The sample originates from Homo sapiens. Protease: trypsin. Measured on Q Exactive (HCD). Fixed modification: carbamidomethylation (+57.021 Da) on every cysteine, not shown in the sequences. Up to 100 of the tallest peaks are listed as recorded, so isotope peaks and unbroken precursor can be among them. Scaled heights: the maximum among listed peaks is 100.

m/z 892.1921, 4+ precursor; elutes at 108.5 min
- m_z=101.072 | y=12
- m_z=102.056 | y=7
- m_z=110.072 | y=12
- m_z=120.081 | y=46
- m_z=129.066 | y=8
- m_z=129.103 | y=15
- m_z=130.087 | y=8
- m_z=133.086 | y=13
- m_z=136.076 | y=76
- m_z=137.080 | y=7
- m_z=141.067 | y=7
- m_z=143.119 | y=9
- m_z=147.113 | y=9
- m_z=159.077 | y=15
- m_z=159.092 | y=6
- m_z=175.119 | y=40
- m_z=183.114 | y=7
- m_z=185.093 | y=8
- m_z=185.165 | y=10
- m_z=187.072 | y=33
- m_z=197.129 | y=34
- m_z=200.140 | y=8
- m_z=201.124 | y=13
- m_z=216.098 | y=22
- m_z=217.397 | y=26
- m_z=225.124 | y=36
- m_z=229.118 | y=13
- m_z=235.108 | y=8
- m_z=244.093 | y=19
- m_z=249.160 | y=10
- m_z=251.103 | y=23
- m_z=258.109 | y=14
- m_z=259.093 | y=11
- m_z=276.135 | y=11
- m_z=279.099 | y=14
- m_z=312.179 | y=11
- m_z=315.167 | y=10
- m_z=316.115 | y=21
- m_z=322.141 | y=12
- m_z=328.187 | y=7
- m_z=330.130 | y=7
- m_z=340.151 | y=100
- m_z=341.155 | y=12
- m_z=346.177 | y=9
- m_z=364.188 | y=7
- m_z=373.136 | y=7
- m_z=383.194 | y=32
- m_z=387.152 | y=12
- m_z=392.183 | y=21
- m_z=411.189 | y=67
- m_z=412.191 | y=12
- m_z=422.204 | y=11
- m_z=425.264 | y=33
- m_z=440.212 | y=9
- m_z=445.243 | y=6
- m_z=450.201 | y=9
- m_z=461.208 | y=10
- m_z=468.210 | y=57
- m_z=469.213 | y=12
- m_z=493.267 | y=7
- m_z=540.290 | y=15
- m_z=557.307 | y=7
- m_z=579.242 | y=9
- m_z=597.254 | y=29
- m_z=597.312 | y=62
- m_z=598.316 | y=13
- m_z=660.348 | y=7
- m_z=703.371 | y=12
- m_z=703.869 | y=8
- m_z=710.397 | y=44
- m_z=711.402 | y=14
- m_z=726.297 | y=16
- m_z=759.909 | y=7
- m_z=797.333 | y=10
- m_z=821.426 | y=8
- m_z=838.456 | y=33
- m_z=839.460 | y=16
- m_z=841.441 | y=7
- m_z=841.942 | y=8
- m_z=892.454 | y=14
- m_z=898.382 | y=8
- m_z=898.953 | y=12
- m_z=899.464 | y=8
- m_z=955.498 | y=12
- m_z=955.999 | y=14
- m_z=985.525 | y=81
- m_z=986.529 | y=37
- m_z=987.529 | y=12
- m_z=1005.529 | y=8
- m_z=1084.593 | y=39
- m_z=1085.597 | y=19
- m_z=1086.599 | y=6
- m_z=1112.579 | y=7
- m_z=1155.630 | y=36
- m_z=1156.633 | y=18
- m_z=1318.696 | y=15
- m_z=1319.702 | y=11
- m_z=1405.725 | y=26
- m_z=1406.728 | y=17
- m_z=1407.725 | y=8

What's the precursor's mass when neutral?
Computed: 3564.739 Da. Method: (m/z − 1.00728) × 4.

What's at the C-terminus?
That is arginine (R).

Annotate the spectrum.
* 175.119 = y(1) +R
* 312.179 = y(2) +H
* 425.264 = y(3) +L
* 540.290 = y(4) +D
* 597.312 = y(5) +G
* 710.397 = y(6) +L
* 838.456 = y(7) +Q
* 985.525 = y(8) +F
* 493.267 = y(8)²⁺
* 1084.593 = y(9) +V
* 1155.630 = y(10) +A
* 1318.696 = y(11) +Y
* 1405.725 = y(12) +S
* 703.371 = y(12)²⁺
* 759.909 = y(13)²⁺ +L
* 841.441 = y(14)²⁺ +Y
* 898.953 = y(15)²⁺ +D
* 955.498 = y(16)²⁺ +L
* 1112.579 = y(19)²⁺ +SQV
* 225.124 = b(2) +[-17.0265]-QL
* 340.151 = b(3) +D
* 411.189 = b(4) +A
* 468.210 = b(5) +G
* 597.254 = b(6) +E
* 726.297 = b(7) +E
* 797.333 = b(8) +A
* 898.382 = b(9) +T
* 821.426 = y(7)-NH3
* 322.141 = b(3)-H2O
* 450.201 = b(5)-H2O
* 579.242 = b(6)-H2O
* 197.129 = a(2)
* 383.194 = a(4)
* 440.212 = a(5)
* 129.066 = AG internal
* 159.077 = DA-CO internal
* 183.114 = LS-H2O internal
* 187.072 = DA internal
* 201.124 = LS internal
* 216.098 = SQ internal
* 229.118 = LD internal
* 235.108 = YA internal
* 244.093 = DAG internal
* 251.103 = SY internal
* 258.109 = AGE internal
* 259.093 = EE internal
* 276.135 = FQ internal
* 279.099 = DY internal
* 315.167 = SQV internal
* 316.115 = GEE internal
* 328.187 = VLD internal
* 330.130 = EEA internal
* 346.177 = YLS-H2O internal
* 364.188 = YLS internal
* 373.136 = DAGE internal
* 387.152 = AGEE internal
* 392.183 = LDY internal
* 445.243 = TTK[+114.0429] internal
* 557.307 = K[+114.0429]SQV internal
* 101.072 = Imm-Q
* 102.056 = Imm-E
* 110.072 = Imm-H
* 120.081 = Imm-F
* 136.076 = Imm-Y
* 137.080 = Imm-Y+i
* 341.155 = b(3)+i
* 412.191 = b(4)+i
* 469.213 = b(5)+i
* 598.316 = y(5)+i
* 703.869 = y(12)²⁺+i
* 711.402 = y(6)+i
* 839.460 = y(7)+i
* 841.942 = y(14)²⁺+i
* 955.999 = y(16)²⁺+i
* 986.529 = y(8)+i
* 987.529 = y(8)+2i
* 1085.597 = y(9)+i
* 1086.599 = y(9)+2i
* 1156.633 = y(10)+i
* 1319.702 = y(11)+i
* 1406.728 = y(12)+i
* 1407.725 = y(12)+2i

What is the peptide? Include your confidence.
[-17.0265]-QLDAGEEATTTK[+114.0429]SQVLDYLSYAVFQLGDLHR [high, 99%]

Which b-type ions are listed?
b2, b3, b4, b5, b6, b7, b8 and b9.

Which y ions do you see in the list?
y1, y2, y3, y4, y5, y6, y7, y8, y9, y10, y11, y12, y13, y14, y15, y16 and y19.

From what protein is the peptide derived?
Prolyl 4-hydroxylase subunit alpha-2 (P4HA2, O15460), residues 195 to 225.